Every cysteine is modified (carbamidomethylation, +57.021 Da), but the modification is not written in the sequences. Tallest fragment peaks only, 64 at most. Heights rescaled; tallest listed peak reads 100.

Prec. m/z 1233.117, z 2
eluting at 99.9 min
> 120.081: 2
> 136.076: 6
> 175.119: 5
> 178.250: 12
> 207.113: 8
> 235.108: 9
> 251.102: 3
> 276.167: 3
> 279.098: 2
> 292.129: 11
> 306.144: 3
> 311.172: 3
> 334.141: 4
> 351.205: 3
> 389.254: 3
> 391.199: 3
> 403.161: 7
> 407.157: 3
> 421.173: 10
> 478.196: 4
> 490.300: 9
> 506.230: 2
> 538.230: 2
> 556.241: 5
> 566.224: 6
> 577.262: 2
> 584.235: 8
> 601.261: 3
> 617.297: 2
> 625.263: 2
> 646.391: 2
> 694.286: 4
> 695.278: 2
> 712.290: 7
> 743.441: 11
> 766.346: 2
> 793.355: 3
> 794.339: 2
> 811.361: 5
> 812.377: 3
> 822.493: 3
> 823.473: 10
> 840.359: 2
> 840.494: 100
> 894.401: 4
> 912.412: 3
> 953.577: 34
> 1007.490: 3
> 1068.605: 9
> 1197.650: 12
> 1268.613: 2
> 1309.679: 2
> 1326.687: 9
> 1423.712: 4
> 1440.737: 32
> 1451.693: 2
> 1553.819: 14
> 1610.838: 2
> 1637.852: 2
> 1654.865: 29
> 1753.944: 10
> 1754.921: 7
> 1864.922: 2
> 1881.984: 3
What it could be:
* SFADYQVTINEEDLPPGVTLTR (confidence 0.99)
Modified residues: none
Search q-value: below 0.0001
Peak annotations: Imm-F at 120.081; Imm-Y at 136.076; y1 at 175.119; a2 at 207.113; b2 at 235.108; int DY-CO at 251.102; y2 at 276.167; int DY at 279.098; int YQ at 292.129; b3 at 306.144; int FAD at 334.141; int PPGV at 351.205; y3 at 389.254; int YQV at 391.199; b4-H2O at 403.161; int DYQ at 407.157; b4 at 421.173; int ADYQ at 478.196; y4 at 490.300; a5 at 556.241; b5-H2O at 566.224; b5 at 584.235; y6 at 646.391; b6-H2O at 694.286; b6 at 712.290; y7 at 743.441; b7-H2O at 793.355; b7-NH3 at 794.339; b7 at 811.361; y8-H2O at 822.493; y8-NH3 at 823.473; y8 at 840.494; b8-H2O at 894.401; b8 at 912.412; y9 at 953.577; b9-H2O at 1007.490; y10 at 1068.605; y11 at 1197.650; y12-NH3 at 1309.679; y12 at 1326.687; y13-NH3 at 1423.712; y13 at 1440.737; y14 at 1553.819; y15-NH3 at 1637.852; y15 at 1654.865; y16 at 1753.944; y17 at 1881.984

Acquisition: Sample species: Moorella thermoacetica ATCC 39073. Sample details: strain: ATCC 39073. For digestion, trypsin was used. The fragmentation method was HCD, and the measurements were made on Orbitrap Fusion Lumos.